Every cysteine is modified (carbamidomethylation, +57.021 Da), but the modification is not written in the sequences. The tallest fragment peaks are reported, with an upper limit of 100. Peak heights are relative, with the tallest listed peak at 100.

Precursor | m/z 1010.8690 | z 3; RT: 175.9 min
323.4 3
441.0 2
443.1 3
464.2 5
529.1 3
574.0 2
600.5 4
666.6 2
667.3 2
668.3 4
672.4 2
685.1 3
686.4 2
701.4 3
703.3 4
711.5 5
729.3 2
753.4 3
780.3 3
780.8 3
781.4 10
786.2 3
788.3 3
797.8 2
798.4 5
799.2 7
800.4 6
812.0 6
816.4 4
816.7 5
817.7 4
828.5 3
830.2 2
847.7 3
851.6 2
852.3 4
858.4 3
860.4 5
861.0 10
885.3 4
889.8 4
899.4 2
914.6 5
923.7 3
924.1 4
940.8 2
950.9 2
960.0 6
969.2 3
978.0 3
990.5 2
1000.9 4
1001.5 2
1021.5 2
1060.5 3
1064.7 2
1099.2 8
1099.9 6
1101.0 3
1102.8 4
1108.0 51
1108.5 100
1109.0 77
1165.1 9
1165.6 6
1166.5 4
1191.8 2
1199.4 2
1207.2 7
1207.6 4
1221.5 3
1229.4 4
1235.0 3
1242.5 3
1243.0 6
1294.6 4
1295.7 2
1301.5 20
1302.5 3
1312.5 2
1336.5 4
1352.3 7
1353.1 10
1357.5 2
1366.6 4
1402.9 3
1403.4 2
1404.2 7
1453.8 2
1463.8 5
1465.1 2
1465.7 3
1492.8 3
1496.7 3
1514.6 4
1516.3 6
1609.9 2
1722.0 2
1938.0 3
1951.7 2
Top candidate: LLTTCNIPVPSDVRVATEFSETAPATLK
Reliability: 99%
Modified residues: only the fixed ones | Elemental formula: C133H220N34O44S | Calculated monoisotopic mass: 3029.5743 Da | Precursor mass error: +3.6 ppm | Intensity explained: 29% | Backbone bonds with an ion: 8 of 27 | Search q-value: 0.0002 | Source protein: Phosphoglycerate kinase (pgk, Q8XD03) | Protein positions: 245-272 | Protein's organism: Escherichia coli | Neutral mass: 3029.585 Da | Stretches of unproven order: C5-N6, P8-E18, F19-E21, A23-K28
Ion assignments: y21++ at 1108.5, y24++ at 1301.5, y22++ at 1165.1, y21-H2O++ at 1099.2, y25++ at 1352.3, b21++ at 1165.6, b7-H2O at 798.4, y6 at 600.5, b7 at 816.4, b6 at 703.3, y7 at 701.4, y26++ at 1402.9, y10 at 1064.7

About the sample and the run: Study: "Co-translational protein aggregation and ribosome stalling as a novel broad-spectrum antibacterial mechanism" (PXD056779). The analysed material came from Escherichia coli. Sample details: material: cells. Protease used: trypsin. Instrument = LTQ Orbitrap Elite. Fragment tolerance: 0.5 m/z.